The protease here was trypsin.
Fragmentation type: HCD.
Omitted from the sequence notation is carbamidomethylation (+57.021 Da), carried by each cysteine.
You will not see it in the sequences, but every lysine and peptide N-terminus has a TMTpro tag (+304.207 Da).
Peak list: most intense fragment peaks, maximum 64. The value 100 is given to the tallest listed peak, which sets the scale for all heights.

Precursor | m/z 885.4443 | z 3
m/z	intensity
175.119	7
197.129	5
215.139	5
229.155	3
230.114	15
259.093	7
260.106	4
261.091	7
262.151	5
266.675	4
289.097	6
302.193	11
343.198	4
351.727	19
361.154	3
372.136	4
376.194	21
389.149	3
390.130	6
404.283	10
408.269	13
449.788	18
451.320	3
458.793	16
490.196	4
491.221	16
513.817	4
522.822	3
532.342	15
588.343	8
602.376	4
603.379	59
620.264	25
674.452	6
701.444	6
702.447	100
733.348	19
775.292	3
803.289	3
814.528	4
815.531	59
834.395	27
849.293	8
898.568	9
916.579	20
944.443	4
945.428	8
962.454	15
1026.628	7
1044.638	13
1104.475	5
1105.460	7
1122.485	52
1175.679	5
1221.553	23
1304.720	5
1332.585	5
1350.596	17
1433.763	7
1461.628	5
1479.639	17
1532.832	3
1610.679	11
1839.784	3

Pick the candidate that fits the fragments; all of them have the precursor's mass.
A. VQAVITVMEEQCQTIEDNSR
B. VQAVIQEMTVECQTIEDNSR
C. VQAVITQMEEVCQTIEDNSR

Answer: C
Matched b and y fragment ions: 17 for A, 18 for B and 25 for C.

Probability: 99%
What each peak is: 175.12 -> y1 | 262.15 -> y2 | 376.19 -> y3 | 491.22 -> y4 | 620.26 -> y5 | 733.35 -> y6 | 834.40 -> y7 | 962.45 -> y8 | 1122.49 -> y9 | 1221.55 -> y10 | 1350.60 -> y11 | 1479.64 -> y12 | 1610.68 -> y13 | 1839.78 -> y15 | 404.28 -> b1 | 532.34 -> b2 | 603.38 -> b3 | 702.45 -> b4 | 815.53 -> b5 | 916.58 -> b6 | 1044.64 -> b7 | 1175.68 -> b8 | 1304.72 -> b9 | 1433.76 -> b10 | 1532.83 -> b11 | 944.44 -> y8-18 | 945.43 -> y8-17 | 1104.48 -> y9-18 | 1105.46 -> y9-17 | 1332.59 -> y11-18 | 1461.63 -> y12-18 | 898.57 -> b6-18 | 1026.63 -> b7-18 | 674.45 -> a4 | 197.13 -> int(IT-18) | 215.14 -> int(IT) | 230.11 -> int(TQ) | 259.09 -> int(EE) | 260.11 -> int(QM) | 261.09 -> int(ME) | 289.10 -> int(CQ) | 343.20 -> int(ITQ) | 361.15 -> int(TQM) | 389.15 -> int(QME) | 390.13 -> int(MEE) | 490.20 -> int(TQME)